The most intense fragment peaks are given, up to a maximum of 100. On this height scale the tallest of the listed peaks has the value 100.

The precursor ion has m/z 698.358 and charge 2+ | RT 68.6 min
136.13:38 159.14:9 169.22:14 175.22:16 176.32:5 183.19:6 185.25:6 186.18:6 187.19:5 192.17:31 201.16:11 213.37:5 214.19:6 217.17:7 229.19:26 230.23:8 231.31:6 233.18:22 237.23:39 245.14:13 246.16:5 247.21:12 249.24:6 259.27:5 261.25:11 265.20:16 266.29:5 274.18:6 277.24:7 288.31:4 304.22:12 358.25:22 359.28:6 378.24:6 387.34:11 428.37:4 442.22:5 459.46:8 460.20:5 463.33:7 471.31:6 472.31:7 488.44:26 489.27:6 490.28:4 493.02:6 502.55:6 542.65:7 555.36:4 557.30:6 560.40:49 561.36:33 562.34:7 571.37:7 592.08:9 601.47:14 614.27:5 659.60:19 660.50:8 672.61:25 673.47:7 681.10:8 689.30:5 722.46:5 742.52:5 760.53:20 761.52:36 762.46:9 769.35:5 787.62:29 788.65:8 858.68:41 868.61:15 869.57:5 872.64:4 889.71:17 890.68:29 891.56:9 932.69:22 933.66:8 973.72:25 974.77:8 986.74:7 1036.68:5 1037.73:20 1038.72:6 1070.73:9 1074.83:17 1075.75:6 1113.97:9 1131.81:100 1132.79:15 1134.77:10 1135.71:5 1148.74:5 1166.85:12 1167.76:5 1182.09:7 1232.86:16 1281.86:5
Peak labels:
1131.81  y11
858.68  y8
237.23  a2
787.62  y7
488.44  y4
672.61  y6
973.72  y9
1074.83  y10
175.22  y1
265.20  b2
1232.86  y12
1132.79  y11 M+1
601.47  y5
304.22  b3-H2O
247.21  b2-H2O
387.34  y3
788.65  y7 M+1
974.77  y9 M+1
673.47  y6 M+1
489.27  y4 M+1
1075.75  y10 M+1
Proposed sequence: YTGTDADALTLVR [firm, 99%]
Formula: C60H98N16O22; Share of listed intensity explained: 35%; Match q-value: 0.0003; Taxon: Deinococcus radiodurans; Order not shown by the fragments: L11-V12

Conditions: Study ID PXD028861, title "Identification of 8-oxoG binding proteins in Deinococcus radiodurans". The sample was taken from Deinococcus radiodurans R1 = ATCC 13939 = DSM 20539. The sample: strain: R1 (ATCC 13939); material: whole-cell lysate; genotype: wild type; treatment: 8-oxoG-modified RNA bait; medium: TGY; time: harvested at OD600 0.8; extract: RNA affinity pull-down eluate. Digestion: trypsin. Fragmentation was carried out by HCD. Expect fragment mass errors of up to 0.5 m/z.